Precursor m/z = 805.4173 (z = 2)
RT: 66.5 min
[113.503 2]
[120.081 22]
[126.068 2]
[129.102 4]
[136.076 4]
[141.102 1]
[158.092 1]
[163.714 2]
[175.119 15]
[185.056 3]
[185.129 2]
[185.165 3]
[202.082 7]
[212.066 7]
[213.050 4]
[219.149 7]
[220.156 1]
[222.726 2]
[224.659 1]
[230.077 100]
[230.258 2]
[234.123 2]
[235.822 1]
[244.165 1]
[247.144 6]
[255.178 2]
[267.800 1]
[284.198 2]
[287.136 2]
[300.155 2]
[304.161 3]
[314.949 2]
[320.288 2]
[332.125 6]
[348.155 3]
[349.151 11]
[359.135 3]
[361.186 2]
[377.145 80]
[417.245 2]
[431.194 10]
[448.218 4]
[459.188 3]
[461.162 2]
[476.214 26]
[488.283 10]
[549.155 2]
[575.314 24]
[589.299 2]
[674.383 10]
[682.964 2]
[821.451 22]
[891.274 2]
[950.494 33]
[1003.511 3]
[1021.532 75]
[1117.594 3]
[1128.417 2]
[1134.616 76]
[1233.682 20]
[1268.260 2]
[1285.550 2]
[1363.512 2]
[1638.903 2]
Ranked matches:
- DNFVIAEFVSAIQ(deam)R 99%
Chemical formula: C73H112N18O23 | Backbone bonds with an ion: 12 of 13 | Protein's organism: Acetivibrio thermocellus | Neutral mass: 1608.820 Da | Order not fixed by the main ion series: D1-N2
Annotated peaks:
175.119,y1
304.161,y2
417.245,y3
488.283,y4
575.314,y5
674.383,y6
821.451,y7
950.494,y8
1021.532,y9
1134.616,y10
1233.682,y11
230.077,b2
377.145,b3
476.214,b4
589.299,b5
158.092,y1-NH3
287.136,y2-NH3
1003.511,y9-H2O
1117.594,y10-NH3
212.066,b2-H2O
213.050,b2-NH3
359.135,b3-H2O
459.188,b4-NH3
202.082,a2
349.151,a3
448.218,a4
185.129,internal-IA
219.149,internal-FV-CO
247.144,internal-FV
284.198,internal-VIA
348.155,internal-AEF
361.186,internal-NFV
120.081,immonium F

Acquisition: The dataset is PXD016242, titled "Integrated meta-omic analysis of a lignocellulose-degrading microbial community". Sample details: organism: SEM1b microbial consortium (Ruminiclostridium thermocellum, Coprothermobacter proteolyticus, Methanothermobacter thermautotrophicus and others); material: cells from culture; medium: spruce cellulose medium; time: 13 h. Proteolytic enzyme: trypsin. Instrument and fragmentation method: Q Exactive, HCD.